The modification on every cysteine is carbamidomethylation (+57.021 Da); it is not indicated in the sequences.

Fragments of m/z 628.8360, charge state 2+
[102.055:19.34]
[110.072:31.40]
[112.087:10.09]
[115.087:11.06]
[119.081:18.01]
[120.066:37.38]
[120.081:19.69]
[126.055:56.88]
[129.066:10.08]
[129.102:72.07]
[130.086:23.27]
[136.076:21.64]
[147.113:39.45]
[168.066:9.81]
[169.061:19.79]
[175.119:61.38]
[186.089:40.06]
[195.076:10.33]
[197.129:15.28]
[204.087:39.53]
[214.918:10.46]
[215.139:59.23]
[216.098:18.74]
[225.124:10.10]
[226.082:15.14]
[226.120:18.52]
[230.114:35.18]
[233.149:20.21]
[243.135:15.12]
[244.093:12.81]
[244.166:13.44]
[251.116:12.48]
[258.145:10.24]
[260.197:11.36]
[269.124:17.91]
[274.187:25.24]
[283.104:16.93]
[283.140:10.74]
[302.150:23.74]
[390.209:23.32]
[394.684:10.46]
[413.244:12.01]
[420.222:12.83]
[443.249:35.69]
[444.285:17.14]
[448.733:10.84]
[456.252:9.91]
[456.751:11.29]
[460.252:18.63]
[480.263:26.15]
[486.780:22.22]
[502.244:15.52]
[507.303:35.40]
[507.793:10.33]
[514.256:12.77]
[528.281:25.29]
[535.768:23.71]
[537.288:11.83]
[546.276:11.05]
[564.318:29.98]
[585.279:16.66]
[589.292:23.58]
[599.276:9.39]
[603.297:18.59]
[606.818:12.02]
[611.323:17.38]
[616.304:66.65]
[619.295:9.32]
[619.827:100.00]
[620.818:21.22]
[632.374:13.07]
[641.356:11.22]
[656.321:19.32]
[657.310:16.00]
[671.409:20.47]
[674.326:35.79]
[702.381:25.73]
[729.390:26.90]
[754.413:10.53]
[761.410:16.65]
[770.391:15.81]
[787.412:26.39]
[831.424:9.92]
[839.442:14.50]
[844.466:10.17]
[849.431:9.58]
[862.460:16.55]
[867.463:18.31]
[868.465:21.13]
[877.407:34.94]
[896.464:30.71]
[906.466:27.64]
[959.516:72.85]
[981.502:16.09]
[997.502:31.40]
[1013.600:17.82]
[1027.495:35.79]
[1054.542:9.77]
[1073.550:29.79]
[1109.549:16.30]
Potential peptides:
1. EIERLPENTR	0.99
Modifications: none
Chemical formula: C52H89N17O19
Precursor error: +4.3 ppm
Matched intensity: 26%
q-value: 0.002
Measured neutral mass: 1255.657 Da
Fragment assignments: 619.827 -> precursor-18(2+), 616.304 -> y5, 175.119 -> y1, 215.139 -> a2, 443.249 -> y7(2+), 997.502 -> y8-17, 564.318 -> y9(2+), 729.390 -> y6, 528.281 -> b4, 390.209 -> y3, 868.465 -> y7-17, 102.055 -> a1, 867.463 -> b7, 981.502 -> b8, 243.135 -> b2, 641.356 -> b5, 225.124 -> b2-18, 112.087 -> immonium R-17, 599.276 -> y5-17

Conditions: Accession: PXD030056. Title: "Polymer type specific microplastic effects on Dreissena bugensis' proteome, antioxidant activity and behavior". Material from Dreissena rostriformis bugensis was analysed. The digest was prepared with trypsin. The experiment used Q Exactive HF-X as its mass spectrometer.